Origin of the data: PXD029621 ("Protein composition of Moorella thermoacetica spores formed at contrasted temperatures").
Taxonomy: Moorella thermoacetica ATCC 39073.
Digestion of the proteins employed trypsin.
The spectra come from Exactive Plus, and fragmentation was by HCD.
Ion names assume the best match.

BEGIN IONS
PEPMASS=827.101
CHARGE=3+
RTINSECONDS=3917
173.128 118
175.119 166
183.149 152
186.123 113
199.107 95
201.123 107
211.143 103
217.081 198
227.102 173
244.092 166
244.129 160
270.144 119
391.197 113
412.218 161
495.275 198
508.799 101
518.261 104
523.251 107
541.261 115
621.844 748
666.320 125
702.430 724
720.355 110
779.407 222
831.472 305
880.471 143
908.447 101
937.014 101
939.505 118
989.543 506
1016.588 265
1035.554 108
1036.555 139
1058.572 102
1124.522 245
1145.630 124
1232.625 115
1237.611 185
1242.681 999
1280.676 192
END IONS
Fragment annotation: 175.119 = y_1+, 702.430 = y_6+, 831.472 = y_7+, 1016.588 = y_9+, 508.799 = y_9++, 1145.630 = y_10+, 1242.681 = y_11+, 621.844 = y_11++, 880.471 = y_16++, 937.014 = y_17++, 1058.572 = y_19++, 217.081 = b_2+, 720.355 = b_6+, 1124.522 = b_10+, 1237.611 = b_11+, 183.149 = int IP-CO, 186.123 = int GK, 199.107 = int PE-CO, 211.143 = int IP, 227.102 = int PE, 244.129 = int DK, 391.197 = int FDK, 412.218 = int PEGK, 541.261 = int PEGKE
Proposed peptide: TDFDKIFEGAIPEGKEPVALFR
Confidence in the match: 99%
Modifications: none
Calculated mass: 2478.2795 Da
Cleavages seen: 11 of 21
Order not fixed by the main ion series: T1-D2, D4-K5, F7-A10, G14-K15, P17-F21